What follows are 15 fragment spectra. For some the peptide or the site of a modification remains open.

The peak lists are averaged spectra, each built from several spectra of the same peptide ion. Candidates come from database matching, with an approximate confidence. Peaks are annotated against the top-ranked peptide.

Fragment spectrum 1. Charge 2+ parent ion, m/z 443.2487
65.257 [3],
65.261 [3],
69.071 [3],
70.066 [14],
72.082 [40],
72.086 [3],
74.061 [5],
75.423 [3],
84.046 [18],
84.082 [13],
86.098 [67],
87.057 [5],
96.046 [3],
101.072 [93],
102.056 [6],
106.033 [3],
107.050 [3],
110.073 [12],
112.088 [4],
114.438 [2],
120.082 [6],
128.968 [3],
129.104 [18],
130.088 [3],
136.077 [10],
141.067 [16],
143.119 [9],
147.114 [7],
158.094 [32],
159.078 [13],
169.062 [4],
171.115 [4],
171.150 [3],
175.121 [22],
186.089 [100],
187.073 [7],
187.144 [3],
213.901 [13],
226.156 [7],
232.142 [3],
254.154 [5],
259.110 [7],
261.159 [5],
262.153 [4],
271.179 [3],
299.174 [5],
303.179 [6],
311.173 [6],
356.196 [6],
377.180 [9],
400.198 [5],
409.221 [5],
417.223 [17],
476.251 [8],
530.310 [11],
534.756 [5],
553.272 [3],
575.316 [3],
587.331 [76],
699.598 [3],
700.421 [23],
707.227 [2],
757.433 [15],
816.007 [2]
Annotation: 175.12 = y1 +R | 232.14 = y2 +G | 303.18 = y3 +A | 417.22 = y4 +N | 530.31 = y5 +I | 587.33 = y6 +G | 700.42 = y7 +I | 757.43 = y8 +G | 186.09 = b2 +[Carbamidomethyl]-AG | 299.17 = b3 +I | 356.20 = b4 +G | 400.20 = y4-17 | 101.07 = a1 | 158.09 = a2 | 271.18 = a3 | 143.12 = internal GI-28 | 171.12 = internal GI | 86.10 = immonium L/I | 87.06 = immonium N | 112.09 = immonium R-17
Top candidate: [Carbamidomethyl]-AGIGINAGR - almost certain, 99%
Chemical formula: C36H64N14O12
Protein: Ribonucleoside-diphosphate reductase 1 subunit alpha (nrdA, P00452)

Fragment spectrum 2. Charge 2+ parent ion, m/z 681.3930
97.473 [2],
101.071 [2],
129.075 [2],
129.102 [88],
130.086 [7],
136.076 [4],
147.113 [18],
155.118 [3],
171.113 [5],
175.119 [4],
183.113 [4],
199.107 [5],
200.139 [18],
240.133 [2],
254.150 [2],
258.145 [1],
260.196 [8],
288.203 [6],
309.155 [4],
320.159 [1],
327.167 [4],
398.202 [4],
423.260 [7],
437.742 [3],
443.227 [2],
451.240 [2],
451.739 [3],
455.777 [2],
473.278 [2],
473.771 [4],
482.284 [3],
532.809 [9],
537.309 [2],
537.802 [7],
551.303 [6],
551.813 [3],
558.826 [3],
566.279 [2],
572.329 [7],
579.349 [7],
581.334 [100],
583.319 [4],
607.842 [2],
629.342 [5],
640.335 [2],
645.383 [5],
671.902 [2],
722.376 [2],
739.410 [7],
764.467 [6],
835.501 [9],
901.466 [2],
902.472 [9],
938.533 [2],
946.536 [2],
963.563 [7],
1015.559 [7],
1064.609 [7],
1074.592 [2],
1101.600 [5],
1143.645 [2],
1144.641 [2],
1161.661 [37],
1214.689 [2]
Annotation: 147.11 = y1 +K | 260.20 = y2 +I | 423.26 = y3 +Y | 579.35 = y5 +GV | 200.14 = b2 +AK | 129.10 = y1-18 | 130.09 = y1-17 | 1144.64 = y10-18 | 183.11 = b2-17 | 101.07 = immonium Q | 136.08 = immonium Y
Top candidate: AKPTQAK[Carboxymethyl]GVYIK - highly likely, 90%
Chemical formula: C62H104N16O18
Protein: Large ribosomal subunit protein uL1 (rplA, P0A7L0)

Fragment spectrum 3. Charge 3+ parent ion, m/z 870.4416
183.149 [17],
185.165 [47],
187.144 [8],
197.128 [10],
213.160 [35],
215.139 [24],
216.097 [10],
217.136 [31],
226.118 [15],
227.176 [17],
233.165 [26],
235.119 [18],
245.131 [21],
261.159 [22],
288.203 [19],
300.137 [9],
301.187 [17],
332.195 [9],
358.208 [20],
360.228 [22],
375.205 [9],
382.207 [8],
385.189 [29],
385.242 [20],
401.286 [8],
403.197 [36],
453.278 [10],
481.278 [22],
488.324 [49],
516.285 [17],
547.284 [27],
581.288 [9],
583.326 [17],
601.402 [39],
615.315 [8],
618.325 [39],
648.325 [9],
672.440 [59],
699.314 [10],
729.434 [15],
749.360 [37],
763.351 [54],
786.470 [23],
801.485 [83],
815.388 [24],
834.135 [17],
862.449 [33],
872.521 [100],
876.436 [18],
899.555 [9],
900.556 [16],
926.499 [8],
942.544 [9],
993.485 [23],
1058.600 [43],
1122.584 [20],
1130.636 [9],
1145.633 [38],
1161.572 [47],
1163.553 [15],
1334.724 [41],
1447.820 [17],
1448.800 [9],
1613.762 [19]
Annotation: 288.20 = y2 +LR | 401.29 = y3 +L | 488.32 = y4 +S | 601.40 = y5 +I | 672.44 = y6 +A | 801.49 = y7 +E | 872.52 = y8 +A | 1058.60 = y9 +W | 1145.63 = y10 +S | 1613.76 = y14 | 245.13 = b2 +LM | 403.20 = b4 +SA | 516.29 = b5 +I | 385.19 = b4-18 | 217.14 = a2 | 375.21 = a4 | 382.21 = internal PLNG | 385.24 = internal AISL | 481.28 = internal PLNGV
Top candidate: LMSAIPLNGVCDSYSWAEAISLLR - almost certain, 99%
Chemical formula: C116H185N29O35S2
Protein: Uridylate kinase (pyrH, P0A7E9)

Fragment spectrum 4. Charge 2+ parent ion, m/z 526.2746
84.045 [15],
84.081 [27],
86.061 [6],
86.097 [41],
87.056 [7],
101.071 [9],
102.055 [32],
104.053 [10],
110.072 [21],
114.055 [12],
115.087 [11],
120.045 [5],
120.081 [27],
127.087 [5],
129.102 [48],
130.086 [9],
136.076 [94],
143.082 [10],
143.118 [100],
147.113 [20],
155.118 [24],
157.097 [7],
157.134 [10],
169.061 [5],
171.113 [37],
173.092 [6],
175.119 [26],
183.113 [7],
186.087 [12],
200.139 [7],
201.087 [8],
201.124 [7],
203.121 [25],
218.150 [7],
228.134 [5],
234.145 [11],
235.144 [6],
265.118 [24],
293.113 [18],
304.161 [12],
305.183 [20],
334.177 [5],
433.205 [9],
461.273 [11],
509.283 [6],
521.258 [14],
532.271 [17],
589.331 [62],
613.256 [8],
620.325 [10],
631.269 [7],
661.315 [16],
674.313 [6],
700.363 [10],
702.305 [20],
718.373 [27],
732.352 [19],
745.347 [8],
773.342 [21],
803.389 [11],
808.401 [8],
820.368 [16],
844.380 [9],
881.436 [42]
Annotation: 147.11 = y1 +K | 218.15 = y2 +A | 305.18 = y3 +S | 461.27 = y5 +GV | 589.33 = y7 +GA | 718.37 = y8 +Q[Deamidated] | 881.44 = y9 +Y | 171.11 = b2 +AV | 334.18 = b3 +Y | 129.10 = y1-18 | 130.09 = y1-17 | 200.14 = y2-18 | 201.12 = y2-17 | 700.36 = y8-18 | 631.27 = b7-17 | 143.12 = a2 | 186.09 = internal GAG | 228.13 = internal AGV | 84.08 = immonium K-17 | 136.08 = immonium Y
Top candidate: AVYQ[Deamidated]GAGVSAK - almost certain, 99%
Chemical formula: C46H74N12O16
Protein: Dipeptide-binding protein (dppA, P23847)

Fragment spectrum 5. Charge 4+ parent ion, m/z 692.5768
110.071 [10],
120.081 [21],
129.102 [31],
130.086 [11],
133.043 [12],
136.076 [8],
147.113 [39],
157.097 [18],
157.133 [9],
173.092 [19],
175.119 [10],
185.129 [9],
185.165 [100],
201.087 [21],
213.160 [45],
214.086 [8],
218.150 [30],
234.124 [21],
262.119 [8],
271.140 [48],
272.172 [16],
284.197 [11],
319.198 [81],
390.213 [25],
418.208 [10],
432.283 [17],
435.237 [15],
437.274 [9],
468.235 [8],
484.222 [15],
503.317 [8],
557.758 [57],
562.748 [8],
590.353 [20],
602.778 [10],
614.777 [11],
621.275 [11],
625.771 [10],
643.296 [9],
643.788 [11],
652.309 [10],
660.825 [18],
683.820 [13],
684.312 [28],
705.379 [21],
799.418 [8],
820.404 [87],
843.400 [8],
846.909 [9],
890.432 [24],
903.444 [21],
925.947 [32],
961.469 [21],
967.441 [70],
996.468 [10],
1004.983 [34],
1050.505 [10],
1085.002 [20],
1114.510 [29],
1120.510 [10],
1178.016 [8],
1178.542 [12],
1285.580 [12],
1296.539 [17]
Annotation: 175.12 = y1 +R | 272.17 = y2 +P | 435.24 = y3 +Y | 799.42 = y6 +NHI | 846.91 = y14^2 | 890.43 = y15^2 +S | 925.95 = y16^2 +A | 961.47 = y17^2 +A | 1004.98 = y18^2 +S | 1085.00 = y19^2 +C[Carbamidomethyl] | 1120.51 = y20^2 +A | 1178.02 = y21^2 +D | 213.16 = b2 +VI | 284.20 = b3 +A | 418.21 = y3-17 | 996.47 = y18-17^2 | 185.17 = a2 | 110.07 = immonium H | 133.04 = immonium C(cam) | 136.08 = immonium Y
Top candidate: VIAEDAC[Carbamidomethyl]SAASAEQHNNSINHIYPR - almost certain, 99%
Chemical formula: C115H179N37O41S
Protein: Isochorismatase family protein YecD (yecD, P0ADI7)

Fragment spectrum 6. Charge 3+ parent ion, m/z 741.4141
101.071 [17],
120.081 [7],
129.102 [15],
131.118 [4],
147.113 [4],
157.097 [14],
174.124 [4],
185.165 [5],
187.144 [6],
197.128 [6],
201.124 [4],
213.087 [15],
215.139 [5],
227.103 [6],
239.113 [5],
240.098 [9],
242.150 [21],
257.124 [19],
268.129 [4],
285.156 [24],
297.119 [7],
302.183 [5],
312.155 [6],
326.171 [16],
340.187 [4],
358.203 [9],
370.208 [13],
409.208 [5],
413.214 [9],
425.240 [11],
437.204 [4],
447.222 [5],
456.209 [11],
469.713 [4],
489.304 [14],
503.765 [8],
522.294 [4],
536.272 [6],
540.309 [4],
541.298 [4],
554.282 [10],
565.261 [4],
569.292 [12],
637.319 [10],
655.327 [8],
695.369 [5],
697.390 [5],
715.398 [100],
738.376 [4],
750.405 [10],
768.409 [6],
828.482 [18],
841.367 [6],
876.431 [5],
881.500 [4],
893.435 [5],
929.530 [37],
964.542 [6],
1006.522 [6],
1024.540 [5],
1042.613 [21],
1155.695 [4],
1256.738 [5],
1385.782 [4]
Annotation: 147.11 = y1 +K | 489.30 = y4 +TQL | 715.40 = y6 +PE | 358.20 = y6^2 | 828.48 = y7 +L | 929.53 = y8 +T | 1042.61 = y9 +I | 1155.70 = y10 +L | 1256.74 = y11 +T | 1385.78 = y12 +E | 157.10 = b1 +[Carbamyl]-L | 285.16 = b2 +Q | 413.21 = b3 +Q | 738.38 = b6 +PDI | 697.39 = y6-18 | 268.13 = b2-17 | 129.10 = a1 | 187.14 = internal TL-28 | 197.13 = internal TL-18 | 213.09 = internal PD | 215.14 = internal TL | 227.10 = internal PE | 242.15 = internal QL | 257.12 = internal QQ | 326.17 = internal PDI | 340.19 = internal LPE | 425.24 = internal PDIV | 456.21 = internal PETQ | 554.28 = internal PDIVE | 569.29 = internal PETQL | 655.33 = internal PDIVET | 101.07 = immonium Q
Top candidate: [Carbamyl]-LQQPDIVETLITLPETQLK - almost certain, 99%
Chemical formula: C99H168N24O33
Protein: PTS system galactitol-specific EIIA component (gatA, P69828)

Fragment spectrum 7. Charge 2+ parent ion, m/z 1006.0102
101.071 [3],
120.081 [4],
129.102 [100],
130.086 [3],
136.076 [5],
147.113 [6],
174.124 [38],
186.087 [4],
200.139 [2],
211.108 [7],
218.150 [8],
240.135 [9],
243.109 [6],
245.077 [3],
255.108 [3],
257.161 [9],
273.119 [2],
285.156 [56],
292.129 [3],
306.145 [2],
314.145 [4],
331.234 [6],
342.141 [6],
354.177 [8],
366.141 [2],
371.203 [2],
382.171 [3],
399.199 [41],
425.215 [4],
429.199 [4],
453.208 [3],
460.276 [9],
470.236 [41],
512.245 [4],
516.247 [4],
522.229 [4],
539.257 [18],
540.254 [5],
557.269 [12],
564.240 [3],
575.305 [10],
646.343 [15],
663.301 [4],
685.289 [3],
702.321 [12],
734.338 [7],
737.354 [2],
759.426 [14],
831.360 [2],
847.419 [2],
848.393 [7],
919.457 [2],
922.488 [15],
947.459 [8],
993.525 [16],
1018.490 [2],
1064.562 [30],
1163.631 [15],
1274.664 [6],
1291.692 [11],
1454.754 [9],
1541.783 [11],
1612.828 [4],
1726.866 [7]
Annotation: 147.11 = y1 +K | 218.15 = y2 +A | 331.23 = y3 +I | 460.28 = y4 +E | 575.31 = y5 +D | 646.34 = y6 +A | 759.43 = y7 +L | 922.49 = y8 +Y | 993.53 = y9 +A | 1064.56 = y10 +A | 1163.63 = y11 +V | 1291.69 = y12 +Q | 1454.75 = y13 +Y | 1541.78 = y14 +S | 1612.83 = y15 +A | 1726.87 = y16 +N | 285.16 = b2 +[Carbamidomethyl]-VQ | 399.20 = b3 +N | 470.24 = b4 +A | 557.27 = b5 +S | 848.39 = b7 +YQ | 947.46 = b8 +V | 1018.49 = b9 +A | 130.09 = y1-17 | 200.14 = y2-18 | 1274.66 = y12-17 | 919.46 = y17-17^2 | 382.17 = b3-17 | 453.21 = b4-17 | 539.26 = b5-18 | 702.32 = b6-18 | 831.36 = b7-17 | 129.10 = a1 | 257.16 = a2 | 371.20 = a3 | 186.09 = internal NA | 243.11 = internal QN | 245.08 = internal DE | 255.11 = internal NAS-18 | 273.12 = internal NAS | 292.13 = internal YQ | 306.15 = internal AAY | 314.15 = internal QNA | 429.20 = internal LADE | 101.07 = immonium Q | 136.08 = immonium Y | 540.25 = b5-18+i
Top candidate: [Carbamidomethyl]-VQNASYQVAAYLADEIAK - almost certain, 99%
Chemical formula: C89H139N23O30

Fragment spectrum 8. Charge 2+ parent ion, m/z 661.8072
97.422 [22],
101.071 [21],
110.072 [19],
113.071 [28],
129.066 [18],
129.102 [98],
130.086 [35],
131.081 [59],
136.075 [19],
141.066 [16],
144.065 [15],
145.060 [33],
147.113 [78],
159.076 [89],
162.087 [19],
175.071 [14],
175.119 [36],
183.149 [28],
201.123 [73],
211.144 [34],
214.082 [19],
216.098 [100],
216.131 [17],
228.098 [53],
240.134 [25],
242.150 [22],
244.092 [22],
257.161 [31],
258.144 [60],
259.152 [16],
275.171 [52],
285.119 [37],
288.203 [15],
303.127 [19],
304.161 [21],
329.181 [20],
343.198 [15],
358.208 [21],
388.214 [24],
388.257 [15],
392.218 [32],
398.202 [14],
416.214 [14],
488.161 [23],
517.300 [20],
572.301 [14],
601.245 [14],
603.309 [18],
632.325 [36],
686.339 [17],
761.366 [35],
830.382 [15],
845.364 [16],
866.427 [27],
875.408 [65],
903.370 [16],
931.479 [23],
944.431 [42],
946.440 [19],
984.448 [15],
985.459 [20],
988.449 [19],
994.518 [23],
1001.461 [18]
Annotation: 147.11 = y1 +K | 275.17 = y2 +Q | 388.26 = y3 +I | 517.30 = y4 +E | 632.33 = y5 +D | 761.37 = y6 +E | 875.41 = y7 +N | 159.08 = b2 +AS | 303.13 = b4 +SG | 129.10 = y1-18 | 130.09 = y1-17 | 257.16 = y2-18 | 258.14 = y2-17 | 141.07 = b2-18 | 228.10 = b3-18 | 285.12 = b4-18 | 131.08 = a2 | 488.16 = internal NEDE | 101.07 = immonium Q | 259.15 = y2-17+i
Top candidate: ASSGL[Dioxidation]NEDEIQK - almost certain, 99%
Chemical formula: C52H87N15O25
Protein: Chaperone protein DnaK (dnaK, P0A6Y8)

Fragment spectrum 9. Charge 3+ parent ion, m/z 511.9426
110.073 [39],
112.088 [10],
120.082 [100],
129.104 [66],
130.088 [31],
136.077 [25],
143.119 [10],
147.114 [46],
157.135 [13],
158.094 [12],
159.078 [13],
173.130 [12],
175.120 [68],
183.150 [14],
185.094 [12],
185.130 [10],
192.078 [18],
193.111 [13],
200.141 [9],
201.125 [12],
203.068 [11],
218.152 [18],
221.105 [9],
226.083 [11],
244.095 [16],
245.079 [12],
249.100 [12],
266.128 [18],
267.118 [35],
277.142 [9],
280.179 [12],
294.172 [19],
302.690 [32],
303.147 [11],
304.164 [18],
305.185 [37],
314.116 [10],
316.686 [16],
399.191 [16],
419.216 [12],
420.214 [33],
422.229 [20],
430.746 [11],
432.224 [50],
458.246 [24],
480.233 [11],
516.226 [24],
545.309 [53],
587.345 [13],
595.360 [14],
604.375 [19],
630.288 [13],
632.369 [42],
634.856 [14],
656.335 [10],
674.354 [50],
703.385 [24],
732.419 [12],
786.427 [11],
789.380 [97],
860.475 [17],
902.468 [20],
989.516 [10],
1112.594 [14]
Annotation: 175.12 = y1 +R | 304.16 = y2 +E | 432.22 = y3 +Q | 545.31 = y4 +L | 674.35 = y5 +E | 789.38 = y6 +D | 902.47 = y7 +I | 1112.59 = y9 +PI | 634.86 = y10^2 +R | 703.39 = y11^2 +H | 266.13 = b2 +[Carbamidomethyl]-AH | 422.23 = b3 +R | 632.37 = b5 +PI | 316.69 = b5^2 | 860.48 = b7 +ID | 430.75 = b7^2 | 989.52 = b8 +E | 158.09 = y1-17 | 656.34 = y5-18 | 604.38 = a5 | 245.08 = internal DE | 294.17 = internal HR | 110.07 = immonium H | 112.09 = immonium R-17
Top candidate: [Carbamidomethyl]-AHRPIIDELQER - highly likely, 90%; else AH[Carbamidomethyl]RPIIDELQER - less likely, 10%
Localization is not certain.
Chemical formula: C65H108N22O21
Protein: Biosynthetic arginine decarboxylase (speA, P21170)

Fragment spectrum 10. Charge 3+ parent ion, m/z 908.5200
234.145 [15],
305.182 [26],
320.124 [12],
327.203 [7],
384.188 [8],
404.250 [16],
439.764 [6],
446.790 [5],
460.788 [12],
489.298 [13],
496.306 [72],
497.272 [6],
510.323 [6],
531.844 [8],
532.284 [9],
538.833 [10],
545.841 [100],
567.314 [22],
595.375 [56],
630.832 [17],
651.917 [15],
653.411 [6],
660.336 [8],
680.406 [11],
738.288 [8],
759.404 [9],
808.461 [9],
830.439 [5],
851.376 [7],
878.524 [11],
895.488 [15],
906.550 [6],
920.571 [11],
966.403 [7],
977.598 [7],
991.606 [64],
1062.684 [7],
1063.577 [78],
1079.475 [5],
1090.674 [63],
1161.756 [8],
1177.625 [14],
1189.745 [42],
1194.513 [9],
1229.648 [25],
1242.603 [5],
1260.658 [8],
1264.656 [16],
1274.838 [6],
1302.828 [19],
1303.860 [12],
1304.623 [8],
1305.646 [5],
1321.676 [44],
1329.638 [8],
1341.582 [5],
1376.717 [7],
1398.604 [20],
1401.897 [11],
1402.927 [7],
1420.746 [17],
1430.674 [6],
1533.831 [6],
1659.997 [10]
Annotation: 234.15 = y2 +SK | 305.18 = y3 +A | 404.25 = y4 +V | 567.31 = y5 +Y | 808.46 = y7 +QI | 895.49 = y8 +S | 1063.58 = y10 +PA | 653.41 = b7 | 920.57 = b10 +PGL | 460.79 = b10^2 | 991.61 = b11 +A | 496.31 = b11^2 | 1090.67 = b12 +V | 545.84 = b12^2 | 1189.75 = b13 +V | 595.38 = b13^2 | 1302.83 = b14 +L | 651.92 = b14^2 | 1401.90 = b15 +V | 759.40 = y15-17^2 | 1062.68 = a12 | 1161.76 = a13 | 1274.84 = a14 | 384.19 = internal PASQ | 497.27 = internal PASQI | 660.34 = internal PASQIY
Top candidate: IAAGLRAPGLAVVLVGSN[Deamidated]PASQIYVASK - almost certain, 99%
Chemical formula: C123H207N33O36
Protein: Bifunctional protein FolD (folD, P24186)

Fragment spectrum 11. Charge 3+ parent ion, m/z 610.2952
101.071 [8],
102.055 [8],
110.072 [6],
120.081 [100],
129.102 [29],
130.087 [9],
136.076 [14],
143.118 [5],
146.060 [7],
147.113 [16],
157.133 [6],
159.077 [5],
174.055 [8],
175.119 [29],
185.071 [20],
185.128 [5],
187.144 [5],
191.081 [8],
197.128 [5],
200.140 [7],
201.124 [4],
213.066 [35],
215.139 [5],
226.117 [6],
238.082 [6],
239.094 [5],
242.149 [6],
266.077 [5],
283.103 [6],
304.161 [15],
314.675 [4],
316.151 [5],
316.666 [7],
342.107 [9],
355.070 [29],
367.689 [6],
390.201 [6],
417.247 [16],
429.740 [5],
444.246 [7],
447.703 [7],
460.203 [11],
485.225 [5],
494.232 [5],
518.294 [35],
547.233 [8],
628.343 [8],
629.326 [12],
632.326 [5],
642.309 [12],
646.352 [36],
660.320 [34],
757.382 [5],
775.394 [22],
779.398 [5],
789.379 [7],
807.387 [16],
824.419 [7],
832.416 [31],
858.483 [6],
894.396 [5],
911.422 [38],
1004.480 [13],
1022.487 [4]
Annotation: 175.12 = y1 +R | 304.16 = y2 +E | 417.25 = y3 +I | 518.29 = y4 +T | 646.35 = y5 +Q | 775.39 = y6 +E | 832.42 = y7 +G | 1022.49 = y8 +W[Trp->Kynurenin] | 460.20 = b4 | 547.23 = b5 +S | 660.32 = b6 +L | 807.39 = b7 +F | 628.34 = y5-18 | 629.33 = y5-17 | 314.68 = y5-18^2 | 757.38 = y6-18 | 1004.48 = y8-18 | 642.31 = b6-18 | 789.38 = b7-18 | 632.33 = a6 | 779.40 = a7 | 187.14 = internal TI-28 | 197.13 = internal TI-18 | 201.12 = internal SL | 215.14 = internal TI | 316.15 = internal DSL | 444.25 = internal KDSL | 101.07 = immonium Q | 102.06 = immonium E | 120.08 = immonium F
Top candidate: TDKDSLFW[Trp->Kynurenin]GEQTIER - almost certain, 99%
Chemical formula: C79H121N21O29
Protein: Uncharacterized protein YccJ (yccJ, P0AB14)

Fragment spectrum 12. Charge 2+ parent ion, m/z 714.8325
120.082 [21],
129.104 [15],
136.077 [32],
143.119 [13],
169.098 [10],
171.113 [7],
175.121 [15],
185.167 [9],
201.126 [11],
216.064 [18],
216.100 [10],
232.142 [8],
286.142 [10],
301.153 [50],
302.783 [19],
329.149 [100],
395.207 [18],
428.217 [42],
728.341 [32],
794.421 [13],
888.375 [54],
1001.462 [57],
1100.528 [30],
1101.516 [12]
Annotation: 175.12 = y1 +R | 232.14 = y2 +G | 395.21 = y3 +Y | 728.34 = y6 +GFE | 888.38 = y7 +C[Carbamidomethyl] | 1001.46 = y8 +L | 1100.53 = y9 +V | 216.06 = b2 +[Carbamyl]-GD | 329.15 = b3 +I | 428.22 = b4 +V | 301.15 = a3 | 120.08 = immonium F | 136.08 = immonium Y | 1101.52 = y9+i
Top candidate: [Carbamyl]-GDIVLC[Carbamidomethyl]GFEYGR - almost certain, 99%
Chemical formula: C62H93N17O20S
Protein: Translation initiation factor IF-2 (infB, P0A705)

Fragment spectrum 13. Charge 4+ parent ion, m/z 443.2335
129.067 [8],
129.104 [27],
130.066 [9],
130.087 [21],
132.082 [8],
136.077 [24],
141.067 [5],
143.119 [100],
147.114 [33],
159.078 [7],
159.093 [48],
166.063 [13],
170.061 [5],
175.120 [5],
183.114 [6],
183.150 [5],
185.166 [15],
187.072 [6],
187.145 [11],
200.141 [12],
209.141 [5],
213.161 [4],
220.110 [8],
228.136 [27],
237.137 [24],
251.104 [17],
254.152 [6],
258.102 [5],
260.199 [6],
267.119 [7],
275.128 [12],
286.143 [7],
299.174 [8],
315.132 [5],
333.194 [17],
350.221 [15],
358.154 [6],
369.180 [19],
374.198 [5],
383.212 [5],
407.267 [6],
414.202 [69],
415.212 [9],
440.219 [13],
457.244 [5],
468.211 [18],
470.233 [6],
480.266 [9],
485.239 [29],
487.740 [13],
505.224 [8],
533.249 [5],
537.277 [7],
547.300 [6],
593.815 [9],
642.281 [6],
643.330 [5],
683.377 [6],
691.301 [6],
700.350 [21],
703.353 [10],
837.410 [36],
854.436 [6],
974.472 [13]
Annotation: 147.11 = y1 +K | 333.19 = y2 +W | 480.27 = y3 +F | 643.33 = y4 +Y | 700.35 = y5 +G | 837.41 = y6 +H | 974.47 = y7 +H | 487.74 = y7^2 | 537.28 = y8^2 +V | 593.82 = y9^2 +I | 228.14 = b2 +[Carbamidomethyl]-LG | 299.17 = b3 +A | 414.20 = b4 +D | 485.24 = b5 +A | 129.10 = y1-18 | 130.09 = y1-17 | 143.12 = a1 | 200.14 = a2 | 457.24 = a5 | 129.07 = internal GA | 159.08 = internal AD-28 | 185.17 = internal VI-28 | 187.07 = internal AD | 209.14 = internal VH-28 | 213.16 = internal VI | 237.14 = internal VH | 275.13 = internal HH | 286.14 = internal DAV | 315.13 = internal GADA | 350.22 = internal IVH | 358.15 = internal HGY | 374.20 = internal VHH | 505.22 = internal HGYF | 136.08 = immonium Y | 159.09 = immonium W | 415.21 = b4+i
Top candidate: [Carbamidomethyl]-LGADAVIVHHGYFWK - almost certain, 99%
Chemical formula: C85H120N22O20
Protein: GTP cyclohydrolase 1 type 2 homolog (ybgI, P0AFP6)

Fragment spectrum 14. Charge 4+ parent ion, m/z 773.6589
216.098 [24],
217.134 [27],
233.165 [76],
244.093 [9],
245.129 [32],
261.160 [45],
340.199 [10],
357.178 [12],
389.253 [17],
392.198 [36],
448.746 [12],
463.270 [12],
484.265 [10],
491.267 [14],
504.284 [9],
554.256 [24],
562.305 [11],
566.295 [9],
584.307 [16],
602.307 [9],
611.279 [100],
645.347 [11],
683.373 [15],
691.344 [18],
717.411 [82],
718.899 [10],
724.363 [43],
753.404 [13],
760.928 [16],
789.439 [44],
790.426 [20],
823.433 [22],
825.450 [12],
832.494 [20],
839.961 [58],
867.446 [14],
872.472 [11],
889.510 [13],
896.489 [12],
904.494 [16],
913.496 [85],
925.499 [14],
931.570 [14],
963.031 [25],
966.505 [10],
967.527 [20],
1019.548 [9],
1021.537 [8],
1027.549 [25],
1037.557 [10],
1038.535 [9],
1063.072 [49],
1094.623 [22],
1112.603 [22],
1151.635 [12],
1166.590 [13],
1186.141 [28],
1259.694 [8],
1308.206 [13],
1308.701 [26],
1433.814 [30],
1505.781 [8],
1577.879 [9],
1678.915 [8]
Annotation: 389.25 = y3 +TIR | 504.28 = y4 +D | 832.49 = y7 +SLK | 931.57 = y8 +V | 1094.62 = y9 +Y | 1308.70 = y23^2 | 261.16 = b2 +FL | 867.45 = b7 | 966.51 = b8 +V | 1037.56 = b9 +A | 1166.59 = b10 +E | 1019.55 = b9-18 | 233.17 = a2
Top candidate: FLSQPFFVAEVFTGSPGK[Carboxymethyl]YVSLKDTIR - highly likely, 90%
Chemical formula: C146H219N33O41
Protein: ATP synthase subunit beta (atpD, P0ABB4)

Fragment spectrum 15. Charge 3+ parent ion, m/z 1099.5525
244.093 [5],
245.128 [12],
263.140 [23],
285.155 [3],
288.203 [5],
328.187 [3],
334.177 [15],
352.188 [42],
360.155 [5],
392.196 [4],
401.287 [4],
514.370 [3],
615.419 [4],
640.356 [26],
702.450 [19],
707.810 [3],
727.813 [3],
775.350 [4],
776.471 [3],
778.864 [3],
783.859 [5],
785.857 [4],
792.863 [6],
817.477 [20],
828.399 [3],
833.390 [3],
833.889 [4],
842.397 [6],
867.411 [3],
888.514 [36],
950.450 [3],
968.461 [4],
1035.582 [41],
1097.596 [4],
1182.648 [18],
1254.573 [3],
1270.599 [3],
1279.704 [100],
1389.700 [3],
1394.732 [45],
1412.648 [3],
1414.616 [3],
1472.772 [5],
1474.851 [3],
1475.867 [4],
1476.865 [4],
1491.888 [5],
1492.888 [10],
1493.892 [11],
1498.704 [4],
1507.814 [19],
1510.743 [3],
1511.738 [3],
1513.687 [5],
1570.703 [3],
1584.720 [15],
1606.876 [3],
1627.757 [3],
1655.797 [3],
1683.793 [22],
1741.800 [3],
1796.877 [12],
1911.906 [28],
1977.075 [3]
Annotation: 288.20 = y2 +IR | 401.29 = y3 +I | 514.37 = y4 +L | 615.42 = y5 +T | 702.45 = y6 +S | 817.48 = y7 +D | 888.51 = y8 +A | 1035.58 = y9 +F | 1182.65 = y10 +F | 1279.70 = y11 +P | 640.36 = y11^2 | 1394.73 = y12 +D | 1507.81 = y13 +I | 1606.88 = y14 +V | 285.16 = b3 +GIN | 1389.70 = y25-18^2 | 1254.57 = b12-64 | 1412.65 = b14-64 | 1513.69 = b15-64 | 244.09 = internal NE | 245.13 = internal LM | 328.19 = internal VID | 360.16 = internal DPF | 392.20 = internal PFF
Top candidate: GINESDM[Oxidation]VLMPDASTA[Trimethyl]VIDPFFADSTLIIR - more likely than not, 65%; else GINESDMVLM[Oxidation]PDASTA[Trimethyl]VIDPFFADSTLIIR - less likely, 25%
Localization is not certain.
Protein: Glutamine synthetase (glnA, P0A9C5)

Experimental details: Origin (species): Escherichia coli. Ions fragmented via HCD.